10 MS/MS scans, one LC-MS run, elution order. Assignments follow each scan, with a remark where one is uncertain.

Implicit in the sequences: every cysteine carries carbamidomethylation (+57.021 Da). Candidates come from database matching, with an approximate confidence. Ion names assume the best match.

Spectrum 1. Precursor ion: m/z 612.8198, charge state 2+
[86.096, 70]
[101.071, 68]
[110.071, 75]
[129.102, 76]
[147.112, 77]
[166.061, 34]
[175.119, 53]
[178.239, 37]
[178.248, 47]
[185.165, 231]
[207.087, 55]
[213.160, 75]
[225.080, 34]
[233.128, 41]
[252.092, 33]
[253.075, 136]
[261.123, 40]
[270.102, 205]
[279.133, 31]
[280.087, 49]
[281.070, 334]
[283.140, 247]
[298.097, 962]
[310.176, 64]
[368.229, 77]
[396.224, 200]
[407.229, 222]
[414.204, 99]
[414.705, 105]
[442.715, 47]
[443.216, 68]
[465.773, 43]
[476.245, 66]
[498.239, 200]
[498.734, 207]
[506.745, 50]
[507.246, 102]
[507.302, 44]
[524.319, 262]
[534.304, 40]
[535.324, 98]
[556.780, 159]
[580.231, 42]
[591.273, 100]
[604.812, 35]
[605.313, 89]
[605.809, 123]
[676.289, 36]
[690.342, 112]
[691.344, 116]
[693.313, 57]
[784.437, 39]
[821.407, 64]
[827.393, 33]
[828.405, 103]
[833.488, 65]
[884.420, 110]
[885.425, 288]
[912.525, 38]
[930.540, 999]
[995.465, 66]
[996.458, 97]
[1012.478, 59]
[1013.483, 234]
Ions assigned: y1+ (175.119), y4+ (476.245), y5+ (591.273), y6+ (690.342), y7+ (827.393), y7++ (414.204), y8+ (884.420), y8++ (442.715), y9+ (1012.478), y9++ (506.745), b2+ (213.160), a2+ (185.165), immonium L/I (86.096), immonium Q (101.071), immonium H (110.071), y7++ iso1 (414.705)
Proposed sequence: IVQGHVDETAR [0.95]

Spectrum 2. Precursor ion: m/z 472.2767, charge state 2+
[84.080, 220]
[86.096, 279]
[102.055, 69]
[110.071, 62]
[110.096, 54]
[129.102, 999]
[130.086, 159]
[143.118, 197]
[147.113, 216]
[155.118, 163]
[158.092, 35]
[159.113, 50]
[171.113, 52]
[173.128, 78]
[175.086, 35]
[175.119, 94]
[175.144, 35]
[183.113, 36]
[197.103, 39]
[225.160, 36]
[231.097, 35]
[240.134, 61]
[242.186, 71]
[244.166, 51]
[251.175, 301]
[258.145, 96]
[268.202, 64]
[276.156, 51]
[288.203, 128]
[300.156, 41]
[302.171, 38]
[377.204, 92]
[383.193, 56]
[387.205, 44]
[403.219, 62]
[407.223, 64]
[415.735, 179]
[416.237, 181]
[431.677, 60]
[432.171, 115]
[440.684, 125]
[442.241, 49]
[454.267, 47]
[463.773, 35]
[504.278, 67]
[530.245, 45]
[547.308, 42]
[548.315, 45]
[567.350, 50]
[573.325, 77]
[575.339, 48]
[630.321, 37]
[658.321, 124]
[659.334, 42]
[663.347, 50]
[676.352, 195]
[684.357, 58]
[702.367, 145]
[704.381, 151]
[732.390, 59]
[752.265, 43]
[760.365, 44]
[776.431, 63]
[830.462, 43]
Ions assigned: none made
Proposed sequence: unknown

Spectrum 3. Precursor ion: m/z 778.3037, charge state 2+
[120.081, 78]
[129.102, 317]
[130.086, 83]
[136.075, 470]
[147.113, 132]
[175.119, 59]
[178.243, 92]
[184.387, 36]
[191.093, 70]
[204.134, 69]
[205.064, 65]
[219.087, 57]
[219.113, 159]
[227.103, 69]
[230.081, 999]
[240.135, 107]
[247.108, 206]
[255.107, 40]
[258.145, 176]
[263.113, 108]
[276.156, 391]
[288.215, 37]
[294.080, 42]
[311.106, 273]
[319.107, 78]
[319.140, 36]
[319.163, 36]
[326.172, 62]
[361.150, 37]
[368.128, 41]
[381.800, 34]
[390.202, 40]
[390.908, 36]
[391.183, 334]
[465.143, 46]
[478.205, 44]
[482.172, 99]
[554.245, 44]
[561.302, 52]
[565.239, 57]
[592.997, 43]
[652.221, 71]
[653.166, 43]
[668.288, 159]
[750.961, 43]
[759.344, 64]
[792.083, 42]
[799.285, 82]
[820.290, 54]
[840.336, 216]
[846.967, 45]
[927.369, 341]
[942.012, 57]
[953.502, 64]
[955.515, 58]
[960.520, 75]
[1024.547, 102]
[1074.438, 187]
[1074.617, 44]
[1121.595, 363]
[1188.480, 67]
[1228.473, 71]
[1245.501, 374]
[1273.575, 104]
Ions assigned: y1+ (147.113), y2+ (276.156), y3+ (391.183), y4+ (554.245), y5+ (668.288), y7+ (840.336), y8+ (927.369), y9+ (1074.438), y10+ (1188.480), y11+ (1245.501), b2+ (311.106), b3+ (368.128), b4+ (482.172), y1-H2O+ (129.102), y1-NH3+ (130.086), y2-H2O+ (258.145), y11-NH3+ (1228.473), b2-CH4SO+ (247.108), b4-NH3+ (465.143), b5-CH4SO+ (565.239), internal M(+15.99)G (205.064), internal M(+15.99)GN (319.107), internal GNF (319.140), immonium F (120.081), immonium Y (136.075)
Proposed sequence: YM(+15.99)GNFSGDNYN(+0.98)EK [0.99]

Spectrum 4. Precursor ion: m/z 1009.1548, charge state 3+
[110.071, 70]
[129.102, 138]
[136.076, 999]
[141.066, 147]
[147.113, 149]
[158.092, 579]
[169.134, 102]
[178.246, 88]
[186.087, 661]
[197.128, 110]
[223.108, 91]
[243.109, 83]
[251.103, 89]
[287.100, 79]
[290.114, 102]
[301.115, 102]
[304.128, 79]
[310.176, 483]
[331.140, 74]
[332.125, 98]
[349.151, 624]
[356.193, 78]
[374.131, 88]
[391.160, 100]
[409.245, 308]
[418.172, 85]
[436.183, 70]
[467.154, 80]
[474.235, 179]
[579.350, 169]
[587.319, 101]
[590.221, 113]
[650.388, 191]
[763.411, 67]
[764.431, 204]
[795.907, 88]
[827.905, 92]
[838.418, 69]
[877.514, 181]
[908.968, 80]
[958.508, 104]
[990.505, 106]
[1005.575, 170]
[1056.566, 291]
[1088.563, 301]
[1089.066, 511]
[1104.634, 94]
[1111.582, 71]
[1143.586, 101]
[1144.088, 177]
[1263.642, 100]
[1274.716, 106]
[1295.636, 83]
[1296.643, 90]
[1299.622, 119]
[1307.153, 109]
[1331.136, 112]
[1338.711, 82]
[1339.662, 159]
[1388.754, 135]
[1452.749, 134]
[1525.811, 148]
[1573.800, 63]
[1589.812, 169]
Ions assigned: y1+ (147.113), y2+ (310.176), y3+ (409.245), y5+ (579.350), y6+ (650.388), y7+ (764.431), y8+ (877.514), y9+ (1005.575), y10+ (1104.634), y12+ (1338.711), y13+ (1452.749), y14+ (1589.812), y16++ (908.968), y17++ (990.505), y19++ (1088.563), y23++ (1295.636), b2+ (186.087), b3+ (349.151), b4+ (436.183), y1-H2O+ (129.102), y12-CH4SO+ (1274.716), y13-CH4SO+ (1388.754), y14-CH4SO+ (1525.811), y17-CH4SO++ (958.508), y19-CH4SO++ (1056.566), y20-H2O++ (1143.586), y20-NH3++ (1144.088), y23-CH4SO++ (1263.642), b3-H2O+ (331.140), b3-NH3+ (332.125), b4-H2O+ (418.172), b6-NH3+ (590.221), a2+ (158.092), internal PV-CO (169.134), internal PV (197.128), internal YS-CO (223.108), internal NAG (243.109), internal YS (251.103), internal NGD (287.100), internal GDQ (301.115), internal QLN (356.193), internal SNGD (374.131), internal PVYN (474.235), internal PVYNI (587.319), immonium H (110.071), immonium Y (136.076), y19++ iso1 (1089.066)
Proposed sequence: NAYSNGDQPVYNIHNSM(+15.99)VQLNAGIVYK [0.99]

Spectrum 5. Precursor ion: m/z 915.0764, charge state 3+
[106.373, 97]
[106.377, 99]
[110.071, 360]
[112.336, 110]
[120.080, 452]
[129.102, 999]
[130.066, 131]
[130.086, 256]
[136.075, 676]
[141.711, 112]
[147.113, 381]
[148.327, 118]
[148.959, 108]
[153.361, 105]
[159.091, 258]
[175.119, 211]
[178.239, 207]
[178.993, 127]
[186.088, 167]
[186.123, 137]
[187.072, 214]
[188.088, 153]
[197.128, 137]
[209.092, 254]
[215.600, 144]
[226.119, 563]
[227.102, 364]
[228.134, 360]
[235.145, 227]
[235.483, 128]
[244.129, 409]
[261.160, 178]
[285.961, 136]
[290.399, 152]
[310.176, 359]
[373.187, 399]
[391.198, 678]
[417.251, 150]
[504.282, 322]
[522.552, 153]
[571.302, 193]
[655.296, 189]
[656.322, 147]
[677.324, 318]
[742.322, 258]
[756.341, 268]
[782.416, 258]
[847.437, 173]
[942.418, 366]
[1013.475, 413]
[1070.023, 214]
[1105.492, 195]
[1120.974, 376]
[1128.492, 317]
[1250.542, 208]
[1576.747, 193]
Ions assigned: none made
Proposed sequence: unknown

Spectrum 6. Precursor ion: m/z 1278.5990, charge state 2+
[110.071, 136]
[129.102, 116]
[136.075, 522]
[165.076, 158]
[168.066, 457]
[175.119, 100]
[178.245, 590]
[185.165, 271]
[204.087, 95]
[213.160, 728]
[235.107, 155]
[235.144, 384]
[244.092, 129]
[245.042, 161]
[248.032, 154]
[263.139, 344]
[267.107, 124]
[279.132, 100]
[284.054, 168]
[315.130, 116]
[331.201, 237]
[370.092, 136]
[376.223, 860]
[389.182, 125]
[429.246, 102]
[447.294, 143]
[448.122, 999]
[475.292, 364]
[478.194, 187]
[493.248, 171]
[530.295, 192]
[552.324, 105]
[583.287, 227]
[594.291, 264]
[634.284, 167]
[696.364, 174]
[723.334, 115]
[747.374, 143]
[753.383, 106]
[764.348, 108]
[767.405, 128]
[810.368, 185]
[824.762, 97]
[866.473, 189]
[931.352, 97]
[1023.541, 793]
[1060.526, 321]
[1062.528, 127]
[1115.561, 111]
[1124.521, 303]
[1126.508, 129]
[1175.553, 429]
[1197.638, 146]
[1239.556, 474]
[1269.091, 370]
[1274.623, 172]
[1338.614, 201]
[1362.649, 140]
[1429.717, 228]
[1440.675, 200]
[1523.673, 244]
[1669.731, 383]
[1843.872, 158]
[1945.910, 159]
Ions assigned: y1+ (175.119), y5+ (583.287), y6+ (696.364), y7+ (767.405), y8+ (866.473), y11+ (1197.638), y13+ (1429.717), y17+ (1843.872), parent-NH3++ (1269.091), immonium H (110.071), immonium Y (136.075)
Proposed sequence: ETIEHTANNDTMTMVVALSYSAR at M+2 [0.85] / something unlisted [0.15]

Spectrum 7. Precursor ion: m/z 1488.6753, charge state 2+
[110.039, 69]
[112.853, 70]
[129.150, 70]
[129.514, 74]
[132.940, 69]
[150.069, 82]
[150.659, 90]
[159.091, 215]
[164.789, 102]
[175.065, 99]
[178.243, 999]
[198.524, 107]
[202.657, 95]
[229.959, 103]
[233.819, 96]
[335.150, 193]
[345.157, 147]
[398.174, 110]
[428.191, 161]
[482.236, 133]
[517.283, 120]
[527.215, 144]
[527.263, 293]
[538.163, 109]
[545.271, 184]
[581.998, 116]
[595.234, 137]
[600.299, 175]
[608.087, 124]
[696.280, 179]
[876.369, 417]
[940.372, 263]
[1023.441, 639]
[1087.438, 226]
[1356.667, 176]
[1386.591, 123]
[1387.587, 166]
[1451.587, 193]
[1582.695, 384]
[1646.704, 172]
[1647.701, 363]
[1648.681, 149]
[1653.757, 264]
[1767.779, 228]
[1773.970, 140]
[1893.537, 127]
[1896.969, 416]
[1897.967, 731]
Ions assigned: y2+ (335.150), y4+ (595.234), y5+ (696.280), y7+ (940.372), y8+ (1087.438), y13+ (1646.704), b3+ (345.157), b5+ (545.271), y7-CH4SO+ (876.369), y8-CH4SO+ (1023.441), y11-CH4SO+ (1386.591), y13-CH4SO+ (1582.695), y15-CH4SO+ (1767.779), b4-H2O+ (428.191), b5-H2O+ (527.263), immonium W (159.091), y11-CH4SO+ iso1 (1387.587), y13+ iso1 (1647.701)
Proposed sequence: TGWTVVASENVNAPVFTDFPM(+15.99)TMECR at M+1 [0.85] / something unlisted [0.15]

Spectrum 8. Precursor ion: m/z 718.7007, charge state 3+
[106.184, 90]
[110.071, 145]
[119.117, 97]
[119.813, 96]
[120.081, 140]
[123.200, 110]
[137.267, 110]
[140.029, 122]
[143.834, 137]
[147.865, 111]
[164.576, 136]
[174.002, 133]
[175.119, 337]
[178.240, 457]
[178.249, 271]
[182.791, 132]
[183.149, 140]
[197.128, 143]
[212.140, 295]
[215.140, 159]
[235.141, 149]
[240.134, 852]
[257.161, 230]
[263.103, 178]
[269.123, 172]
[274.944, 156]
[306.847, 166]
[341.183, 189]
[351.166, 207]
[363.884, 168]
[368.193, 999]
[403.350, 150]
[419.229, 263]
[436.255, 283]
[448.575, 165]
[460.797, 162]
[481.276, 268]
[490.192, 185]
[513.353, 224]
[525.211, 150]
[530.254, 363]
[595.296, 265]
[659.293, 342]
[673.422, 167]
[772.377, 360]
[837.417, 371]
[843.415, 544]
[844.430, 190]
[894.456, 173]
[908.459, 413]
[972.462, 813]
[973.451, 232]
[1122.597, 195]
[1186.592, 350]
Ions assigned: y1+ (175.119), y4+ (530.254), y5+ (659.293), y6+ (772.377), y7+ (843.415), y8+ (972.462), y10+ (1186.592), y15++ (837.417), b2+ (240.134), b3+ (368.193), b4+ (481.276), y5-CH4SO+ (595.296), y8-CH4SO+ (908.459), y10-CH4SO+ (1122.597), b3-NH3+ (351.166), a2+ (212.140), internal LT-H2O (197.128), internal LT (215.140), immonium H (110.071)
Proposed sequence: (+26.02)-VNQIGSLTETLEAIEM(+15.99)AHR [0.85] / something unlisted [0.15]

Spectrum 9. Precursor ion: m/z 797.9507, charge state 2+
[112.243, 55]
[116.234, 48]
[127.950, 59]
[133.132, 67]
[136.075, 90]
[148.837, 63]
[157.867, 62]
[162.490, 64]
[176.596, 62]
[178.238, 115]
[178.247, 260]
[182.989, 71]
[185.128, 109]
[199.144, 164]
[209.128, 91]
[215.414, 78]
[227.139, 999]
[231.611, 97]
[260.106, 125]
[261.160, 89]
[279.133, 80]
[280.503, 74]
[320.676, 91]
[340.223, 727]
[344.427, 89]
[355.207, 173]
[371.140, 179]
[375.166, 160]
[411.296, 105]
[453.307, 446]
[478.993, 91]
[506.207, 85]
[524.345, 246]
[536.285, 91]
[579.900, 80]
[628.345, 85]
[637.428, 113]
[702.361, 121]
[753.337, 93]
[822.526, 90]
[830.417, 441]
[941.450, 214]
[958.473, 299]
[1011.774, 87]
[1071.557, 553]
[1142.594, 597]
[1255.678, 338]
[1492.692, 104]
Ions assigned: y3+ (355.207), y6+ (702.361), y8+ (830.417), y9+ (958.473), y10+ (1071.557), y10++ (536.285), y11+ (1142.594), y12+ (1255.678), y12++ (628.345), b2+ (227.139), b3+ (340.223), b4+ (453.307), b5+ (524.345), b6+ (637.428), y9-NH3+ (941.450), b2-H2O+ (209.128), a2+ (199.144), internal AI (185.128), internal ILAL (411.296)
Proposed sequence: (+42.01)-IAILALQGAFAEHAK [0.85] / something unlisted [0.15]

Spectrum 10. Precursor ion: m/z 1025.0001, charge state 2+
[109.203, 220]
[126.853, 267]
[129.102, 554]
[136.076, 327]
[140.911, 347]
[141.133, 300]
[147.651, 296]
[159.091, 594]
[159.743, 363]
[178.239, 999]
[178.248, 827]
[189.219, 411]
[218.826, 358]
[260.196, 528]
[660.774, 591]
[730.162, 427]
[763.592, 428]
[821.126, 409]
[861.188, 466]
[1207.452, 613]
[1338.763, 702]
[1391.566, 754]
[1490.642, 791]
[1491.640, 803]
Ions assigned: y2+ (260.196), b10+ (1207.452), b11++ (660.774), b12+ (1391.566), b13+ (1490.642), y1-H2O+ (129.102), immonium Y (136.076), immonium W (159.091), b13+ iso1 (1491.640)
Proposed sequence: (+42.01)-YGNDDERADEIAVWLLK [0.30] / something unlisted [0.70]

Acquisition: The sample under study is from Prevotella intermedia ATCC 25611 = DSM 20706. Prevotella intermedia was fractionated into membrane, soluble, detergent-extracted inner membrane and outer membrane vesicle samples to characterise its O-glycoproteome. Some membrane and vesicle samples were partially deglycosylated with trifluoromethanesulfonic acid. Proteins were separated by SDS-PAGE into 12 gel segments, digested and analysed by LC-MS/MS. Sample details: strain: ATCC 25611. Peptides were produced with trypsin as the protease. Fragmentation was carried out by HCD, with Orbitrap Fusion Lumos as the instrument.